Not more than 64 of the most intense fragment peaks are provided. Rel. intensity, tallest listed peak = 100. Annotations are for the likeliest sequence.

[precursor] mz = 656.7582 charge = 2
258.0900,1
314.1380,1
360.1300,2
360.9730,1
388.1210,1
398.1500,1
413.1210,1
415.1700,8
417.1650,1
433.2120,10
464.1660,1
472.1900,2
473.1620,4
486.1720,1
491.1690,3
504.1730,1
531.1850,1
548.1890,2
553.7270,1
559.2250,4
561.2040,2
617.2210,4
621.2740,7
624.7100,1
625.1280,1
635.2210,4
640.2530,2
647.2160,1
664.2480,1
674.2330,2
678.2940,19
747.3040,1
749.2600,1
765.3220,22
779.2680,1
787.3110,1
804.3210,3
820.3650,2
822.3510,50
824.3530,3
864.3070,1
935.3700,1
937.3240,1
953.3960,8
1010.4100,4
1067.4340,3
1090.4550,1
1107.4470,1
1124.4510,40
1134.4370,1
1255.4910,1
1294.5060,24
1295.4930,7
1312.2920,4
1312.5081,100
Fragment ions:
360.13	b5
433.21	y5
473.16	b6-H2O
491.17	b6
548.19	b7
553.73	y14-H2O++
617.22	b8-H2O
621.27	y7
635.22	b8
674.23	b9-H2O
678.29	y8
747.30	y9-H2O
749.26	b10
765.32	y9
804.32	y10-H2O
822.35	y10
935.37	y11-H2O
937.32	b12
953.40	y11
1010.41	y12
1067.43	y13
1124.45	y14
1255.49	y15
1312.51	parent
Interpretation: GMGGGMGSGGMGGGSR 99%
Theoretical neutral mass: 1311.5118 Da
Mass error: -7.6 ppm
Intensity explained: 78%
Bond coverage: 12 of 15
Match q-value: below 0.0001
Source protein: Coatomer subunit delta (PDIGIT_LOCUS9472, A0A9W4UJB6)
Observed mass: 1311.502 Da
Stretches of unproven order: G13-R16

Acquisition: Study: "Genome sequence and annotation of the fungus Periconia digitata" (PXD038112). The origin of the sample is Periconia digitata. Recorded for this sample: strain: Y3 (CNCM I-4278); material: mycelium. Protease for the digest: trypsin. Tandem mass spectra were obtained on timsTOF Pro.